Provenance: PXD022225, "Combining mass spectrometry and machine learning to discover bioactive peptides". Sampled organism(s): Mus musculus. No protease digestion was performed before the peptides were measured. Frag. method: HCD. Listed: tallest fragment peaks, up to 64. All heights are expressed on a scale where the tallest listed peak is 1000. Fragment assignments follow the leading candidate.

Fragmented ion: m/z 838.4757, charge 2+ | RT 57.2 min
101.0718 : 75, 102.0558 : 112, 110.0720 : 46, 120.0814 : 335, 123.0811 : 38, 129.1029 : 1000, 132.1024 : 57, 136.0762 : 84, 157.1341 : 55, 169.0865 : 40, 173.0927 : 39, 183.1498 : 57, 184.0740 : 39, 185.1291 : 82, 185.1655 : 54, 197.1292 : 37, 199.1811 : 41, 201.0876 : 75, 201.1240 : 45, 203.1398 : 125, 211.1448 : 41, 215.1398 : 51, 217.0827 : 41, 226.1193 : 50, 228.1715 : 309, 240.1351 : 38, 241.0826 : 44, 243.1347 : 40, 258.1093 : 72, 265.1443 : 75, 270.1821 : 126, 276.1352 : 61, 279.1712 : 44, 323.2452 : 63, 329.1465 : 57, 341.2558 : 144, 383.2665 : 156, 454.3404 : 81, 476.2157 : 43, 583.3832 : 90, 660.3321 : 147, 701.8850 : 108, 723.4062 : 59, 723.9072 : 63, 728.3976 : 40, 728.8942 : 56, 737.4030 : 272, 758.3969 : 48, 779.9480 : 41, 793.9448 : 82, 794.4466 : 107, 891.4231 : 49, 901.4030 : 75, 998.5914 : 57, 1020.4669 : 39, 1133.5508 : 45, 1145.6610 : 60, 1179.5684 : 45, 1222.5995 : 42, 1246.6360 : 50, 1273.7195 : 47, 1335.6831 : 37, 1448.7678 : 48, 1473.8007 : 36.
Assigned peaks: {"immonium Q": 101.0718, "immonium E": 102.0558, "immonium F": 120.0814, "y2-H2O": 185.1291, "y2": 203.1398, "b2-NH3": 211.1448, "b2": 228.1715, "b3-H2O": 323.2452, "int(QEA)": 329.1465, "b3": 341.2558, "b4": 454.3404, "int(EAFQ)": 476.2157, "b5": 583.3832, "y6-H2O": 660.3321, "b12++": 701.8850, "b13-H2O++": 728.3976, "b13-NH3++": 728.8942, "b13++": 737.4030, "b14++": 793.9448, "b14++ isotope": 794.4466, "b9": 998.5914, "b10": 1145.6610, "y11": 1222.5995, "b11": 1273.7195, "y12": 1335.6831, "y13": 1448.7678, "b13": 1473.8007}
Top candidate: VKLIESKEAFQEALA - near certain
Mods: none
Theoretical neutral mass: 1674.9192 Da
Precursor mass error: +10.5 ppm
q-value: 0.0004
Neutral mass: 1674.937 Da